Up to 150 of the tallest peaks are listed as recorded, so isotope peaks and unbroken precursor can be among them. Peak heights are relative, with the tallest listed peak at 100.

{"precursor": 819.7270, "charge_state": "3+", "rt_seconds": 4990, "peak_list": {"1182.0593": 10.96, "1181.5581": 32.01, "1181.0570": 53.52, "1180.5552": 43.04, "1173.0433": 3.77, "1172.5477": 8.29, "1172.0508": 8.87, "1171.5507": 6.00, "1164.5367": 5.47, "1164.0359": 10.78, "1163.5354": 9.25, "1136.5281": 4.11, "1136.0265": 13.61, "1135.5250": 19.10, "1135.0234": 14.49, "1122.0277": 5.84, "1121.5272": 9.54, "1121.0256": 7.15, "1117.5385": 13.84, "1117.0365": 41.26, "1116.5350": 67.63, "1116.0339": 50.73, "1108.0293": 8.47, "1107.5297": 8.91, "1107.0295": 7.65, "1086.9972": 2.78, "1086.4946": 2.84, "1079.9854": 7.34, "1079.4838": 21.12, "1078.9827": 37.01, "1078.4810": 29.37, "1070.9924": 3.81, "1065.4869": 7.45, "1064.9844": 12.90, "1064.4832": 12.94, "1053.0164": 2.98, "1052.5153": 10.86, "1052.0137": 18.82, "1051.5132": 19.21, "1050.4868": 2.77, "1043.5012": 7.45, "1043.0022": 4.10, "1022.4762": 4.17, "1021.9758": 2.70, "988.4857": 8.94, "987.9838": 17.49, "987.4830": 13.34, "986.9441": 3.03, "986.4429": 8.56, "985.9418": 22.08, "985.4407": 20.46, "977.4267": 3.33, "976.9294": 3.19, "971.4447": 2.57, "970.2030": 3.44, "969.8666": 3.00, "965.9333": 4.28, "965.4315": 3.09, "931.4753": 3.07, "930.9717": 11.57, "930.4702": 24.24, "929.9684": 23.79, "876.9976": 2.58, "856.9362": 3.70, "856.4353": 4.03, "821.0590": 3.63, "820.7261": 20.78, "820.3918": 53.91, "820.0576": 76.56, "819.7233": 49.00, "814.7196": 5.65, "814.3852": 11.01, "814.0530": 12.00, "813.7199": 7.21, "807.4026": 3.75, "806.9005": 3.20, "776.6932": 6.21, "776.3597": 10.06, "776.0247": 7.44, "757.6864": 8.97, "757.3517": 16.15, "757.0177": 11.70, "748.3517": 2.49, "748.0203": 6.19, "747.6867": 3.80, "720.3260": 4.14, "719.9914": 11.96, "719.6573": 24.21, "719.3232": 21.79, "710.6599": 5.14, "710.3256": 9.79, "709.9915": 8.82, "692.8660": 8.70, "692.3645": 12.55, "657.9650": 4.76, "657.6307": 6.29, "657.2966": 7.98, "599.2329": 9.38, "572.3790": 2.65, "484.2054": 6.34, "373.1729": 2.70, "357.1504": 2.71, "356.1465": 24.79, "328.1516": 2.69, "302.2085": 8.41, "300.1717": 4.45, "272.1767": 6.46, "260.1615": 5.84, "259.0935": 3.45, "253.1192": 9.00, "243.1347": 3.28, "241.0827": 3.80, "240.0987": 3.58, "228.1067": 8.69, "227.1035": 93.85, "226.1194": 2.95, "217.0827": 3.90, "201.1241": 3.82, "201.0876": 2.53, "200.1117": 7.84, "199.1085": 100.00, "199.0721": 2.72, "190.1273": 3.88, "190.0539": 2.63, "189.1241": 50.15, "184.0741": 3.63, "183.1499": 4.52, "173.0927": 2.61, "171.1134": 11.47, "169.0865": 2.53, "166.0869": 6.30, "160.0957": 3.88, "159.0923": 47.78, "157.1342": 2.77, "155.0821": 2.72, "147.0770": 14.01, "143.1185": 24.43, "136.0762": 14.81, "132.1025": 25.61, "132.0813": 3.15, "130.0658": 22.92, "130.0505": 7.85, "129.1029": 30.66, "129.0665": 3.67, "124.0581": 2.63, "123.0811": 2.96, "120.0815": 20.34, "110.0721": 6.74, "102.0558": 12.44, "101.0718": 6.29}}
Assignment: PEEQDFVNDRYREYQWIGL
Probability correct: 0.99
Not ruled out: none close
Modified residues: none
Theoretical neutral mass: 2456.1397 Da
Precursor error: +7.9 ppm
Matched intensity: 77%
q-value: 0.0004
Protein: Brevican core protein (Bcan, Q61361)
Precursor neutral mass: 2456.159 Da
Ions assigned: imm(Q) at 101.0718, imm(E) at 102.0558, imm(F) at 120.0815, y1 at 132.1025, imm(Y) at 136.0762, imm(W) at 159.0923, imm(W) M+1 at 160.0957, y2-H2O at 171.1134, y2 at 189.1241, y2 M+1 at 190.1273, a2 at 199.1085, a2 M+1 at 200.1117, b2 at 227.1035, b2 M+1 at 228.1067, internal EE-H2O at 241.0827, internal EE at 259.0935, internal WI-CO at 272.1767, internal WI at 300.1717, y3 at 302.2085, a3 at 328.1516, b3 at 356.1465, b3 M+1 at 357.1504, b4 at 484.2054, b5 at 599.2329, y10^2+ at 692.3645, y10^2+ M+1 at 692.8660, y12^2+ at 806.9005, y12^2+ M+1 at 807.4026, precursor-H2O^3+ at 813.7199, precursor-NH3^3+ at 814.0530, precursor-NH3^3+ M+1 at 814.3852, precursor-NH3^3+ M+2 at 814.7196, precursor^3+ at 819.7233, precursor^3+ M+1 at 820.0576, precursor^3+ M+2 at 820.3918, precursor^3+ M+3 at 820.7261, y13^2+ at 856.4353, y13^2+ M+1 at 856.9362, y14^2+ at 929.9684, y14^2+ M+1 at 930.4702, y14^2+ M+2 at 930.9717, y14^2+ M+3 at 931.4753, b15-NH3^2+ at 976.9294, b15-NH3^2+ M+1 at 977.4267, b15^2+ at 985.4407, b15^2+ M+1 at 985.9418, b15^2+ M+2 at 986.4429, b15^2+ M+3 at 986.9441, y15^2+ at 987.4830, y15^2+ M+1 at 987.9838, y15^2+ M+2 at 988.4857, y16-NH3^2+ at 1043.0022, y16-NH3^2+ M+1 at 1043.5012, y16^2+ at 1051.5132, y16^2+ M+1 at 1052.0137, y16^2+ M+2 at 1052.5153, y16^2+ M+3 at 1053.0164, b16^2+ at 1078.4810, b16^2+ M+1 at 1078.9827, b16^2+ M+2 at 1079.4838, b16^2+ M+3 at 1079.9854, y17-H2O^2+ at 1107.0295, y17-H2O^2+ M+1 at 1107.5297, y17-H2O^2+ M+2 at 1108.0293, y17^2+ at 1116.0339, y17^2+ M+1 at 1116.5350, y17^2+ M+2 at 1117.0365, y17^2+ M+3 at 1117.5385, b17^2+ at 1135.0234, b17^2+ M+1 at 1135.5250, b17^2+ M+2 at 1136.0265, b17^2+ M+3 at 1136.5281, b18^2+ at 1163.5354, b18^2+ M+1 at 1164.0359, b18^2+ M+2 at 1164.5367, y18-H2O^2+ at 1171.5507, y18-H2O^2+ M+1 at 1172.0508, y18-H2O^2+ M+2 at 1172.5477, y18-H2O^2+ M+3 at 1173.0433, y18^2+ at 1180.5552, y18^2+ M+1 at 1181.0570, y18^2+ M+2 at 1181.5581, y18^2+ M+3 at 1182.0593

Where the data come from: This sample is of Mus musculus origin. Sample details: material: brain; strain: C57BL/KS; genotype: Lepr db/+; health: lean control; time: age 15 weeks. Enzyme field: none; sample not digested. Tandem mass spectra were obtained by HCD.